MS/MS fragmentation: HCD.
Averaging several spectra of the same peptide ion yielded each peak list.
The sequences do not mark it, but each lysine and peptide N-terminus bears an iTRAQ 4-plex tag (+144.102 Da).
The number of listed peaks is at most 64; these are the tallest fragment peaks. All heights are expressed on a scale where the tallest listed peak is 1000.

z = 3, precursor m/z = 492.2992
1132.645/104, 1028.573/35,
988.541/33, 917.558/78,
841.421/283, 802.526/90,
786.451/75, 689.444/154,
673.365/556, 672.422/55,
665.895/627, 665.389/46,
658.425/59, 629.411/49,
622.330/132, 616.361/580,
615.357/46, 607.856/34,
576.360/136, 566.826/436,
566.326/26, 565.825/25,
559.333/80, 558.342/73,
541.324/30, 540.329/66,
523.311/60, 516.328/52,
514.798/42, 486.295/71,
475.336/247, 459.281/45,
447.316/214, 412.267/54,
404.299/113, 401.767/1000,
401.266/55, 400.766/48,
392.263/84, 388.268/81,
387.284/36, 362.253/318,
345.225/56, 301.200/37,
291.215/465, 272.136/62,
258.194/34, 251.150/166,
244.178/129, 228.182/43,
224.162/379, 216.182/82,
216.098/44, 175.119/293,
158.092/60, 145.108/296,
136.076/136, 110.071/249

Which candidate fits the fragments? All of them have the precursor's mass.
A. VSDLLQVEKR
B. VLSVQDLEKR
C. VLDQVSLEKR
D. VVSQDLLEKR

Choice D (VVSQDLLEKR).

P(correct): 0.99
Labelled peaks: y5²⁺ 401.767; y9²⁺ 616.361; b5 673.365; y8²⁺ 566.826; y2²⁺ 224.162; cleaved tag 145.108; y1 175.119; y2 447.316; y4 689.444; y3 576.360; b1 244.178; y8 1132.645; y5 802.526; a1 216.182; y3-NH3 559.333; y6 917.558; b6 786.451; b4 558.342; precursor-H2O³⁺ 486.295; b4-H2O 540.329; y7²⁺ 523.311; y1-NH3 158.092; y4²⁺ 345.225; y4-NH3 672.422; b3-H2O 412.267; y6²⁺ 459.281; int. SQ 216.098; y7-NH3²⁺ 514.798; b8 1028.573; b4-H2O M+1 541.324